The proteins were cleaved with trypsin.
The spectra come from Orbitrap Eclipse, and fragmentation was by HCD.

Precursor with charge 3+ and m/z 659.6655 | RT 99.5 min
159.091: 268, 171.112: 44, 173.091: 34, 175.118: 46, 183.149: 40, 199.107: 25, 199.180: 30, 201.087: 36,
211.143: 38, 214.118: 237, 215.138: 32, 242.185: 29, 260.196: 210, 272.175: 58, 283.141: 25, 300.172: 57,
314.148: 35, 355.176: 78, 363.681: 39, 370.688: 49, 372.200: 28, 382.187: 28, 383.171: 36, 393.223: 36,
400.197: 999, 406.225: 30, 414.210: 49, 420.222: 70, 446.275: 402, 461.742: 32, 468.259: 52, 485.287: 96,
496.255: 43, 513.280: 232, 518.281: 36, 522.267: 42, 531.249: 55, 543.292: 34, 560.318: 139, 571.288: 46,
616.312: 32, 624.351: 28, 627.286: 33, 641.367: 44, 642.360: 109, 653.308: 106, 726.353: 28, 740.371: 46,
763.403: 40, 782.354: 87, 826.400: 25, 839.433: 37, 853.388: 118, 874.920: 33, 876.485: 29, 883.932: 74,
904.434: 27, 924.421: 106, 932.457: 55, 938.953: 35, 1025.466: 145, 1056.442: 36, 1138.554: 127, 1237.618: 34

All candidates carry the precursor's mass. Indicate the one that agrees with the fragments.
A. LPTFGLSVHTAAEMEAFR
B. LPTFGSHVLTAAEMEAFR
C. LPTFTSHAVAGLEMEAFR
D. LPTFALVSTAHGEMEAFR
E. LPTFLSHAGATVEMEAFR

B: LPTFGSHVLTAAEMEAFR. Match counts for b and y ions: 11 for A, 17 for B, 10 for C, 8 for D and 8 for E.

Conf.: 99%
Peak identities: y9 = 1025.47 | y10 = 1138.55 | y7 = 853.39 | y8 = 924.42 | y5 = 653.31 | y6 = 782.35 | y16(2+) = 883.93 | b8(2+) = 420.22 | y17(2+) = 932.46 | b7(2+) = 370.69 | y1 = 175.12 | b7 = 740.37 | y4 = 522.27 | a2 = 183.15 | b2 = 211.14 | b8 = 839.43 | b10-H2O(2+) = 518.28 | y3 = 393.22 | y11 = 1237.62 | internal PTFGSH = 627.29 | y16-H2O(2+) = 874.92